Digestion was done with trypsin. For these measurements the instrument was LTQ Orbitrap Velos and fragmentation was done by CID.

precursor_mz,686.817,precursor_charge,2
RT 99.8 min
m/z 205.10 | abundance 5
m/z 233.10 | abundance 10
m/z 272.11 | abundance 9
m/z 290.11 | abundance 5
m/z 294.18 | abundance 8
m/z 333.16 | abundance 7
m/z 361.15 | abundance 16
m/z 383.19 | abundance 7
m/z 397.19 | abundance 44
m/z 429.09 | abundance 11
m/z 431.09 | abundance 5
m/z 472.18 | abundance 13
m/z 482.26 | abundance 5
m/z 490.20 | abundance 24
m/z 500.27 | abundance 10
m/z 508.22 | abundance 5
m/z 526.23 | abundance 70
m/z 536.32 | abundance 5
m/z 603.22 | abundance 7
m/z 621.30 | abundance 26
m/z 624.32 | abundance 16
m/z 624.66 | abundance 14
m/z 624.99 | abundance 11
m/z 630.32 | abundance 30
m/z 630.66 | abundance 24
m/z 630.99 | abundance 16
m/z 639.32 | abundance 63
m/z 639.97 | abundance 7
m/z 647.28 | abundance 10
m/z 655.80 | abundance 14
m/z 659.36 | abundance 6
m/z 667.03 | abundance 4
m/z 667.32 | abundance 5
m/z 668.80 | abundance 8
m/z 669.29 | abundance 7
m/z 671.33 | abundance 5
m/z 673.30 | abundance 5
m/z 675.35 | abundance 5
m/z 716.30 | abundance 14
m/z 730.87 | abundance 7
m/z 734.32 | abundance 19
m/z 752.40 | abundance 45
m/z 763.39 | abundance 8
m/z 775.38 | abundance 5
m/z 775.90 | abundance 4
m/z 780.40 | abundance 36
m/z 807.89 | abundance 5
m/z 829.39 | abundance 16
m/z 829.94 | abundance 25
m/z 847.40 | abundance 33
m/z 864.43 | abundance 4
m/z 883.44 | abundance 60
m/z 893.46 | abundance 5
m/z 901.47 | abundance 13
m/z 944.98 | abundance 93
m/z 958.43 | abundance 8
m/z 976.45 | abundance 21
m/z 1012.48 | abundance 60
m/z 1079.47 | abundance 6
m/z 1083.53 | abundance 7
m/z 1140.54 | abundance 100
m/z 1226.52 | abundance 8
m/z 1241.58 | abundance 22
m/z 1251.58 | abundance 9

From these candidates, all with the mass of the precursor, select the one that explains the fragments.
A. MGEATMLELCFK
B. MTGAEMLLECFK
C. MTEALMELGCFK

B, peptide MTGAEMLLECFK. b and y ions that find a matching peak: 12 for A, 20 for B and 9 for C.

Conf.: 99%
What each peak is: y2 (294.18), y3 (397.19), y4 (526.23), y5 (639.32), y6 (752.40), y7 (883.44), y8 (1012.48), y9 (1083.53), y10 (1140.54), y11 (1241.58), y11^2 (621.30), b2 (233.10), b3 (290.11), b4 (361.15), b5 (490.20), b7 (734.32), b8 (847.40), b9 (976.45), b10 (1079.47), b11 (1226.52), y4-18 (508.22), b3-18 (272.11), b5-18 (472.18), b6-18 (603.22), b8-18 (829.39), b9-18 (958.43), a2 (205.10), a4 (333.16)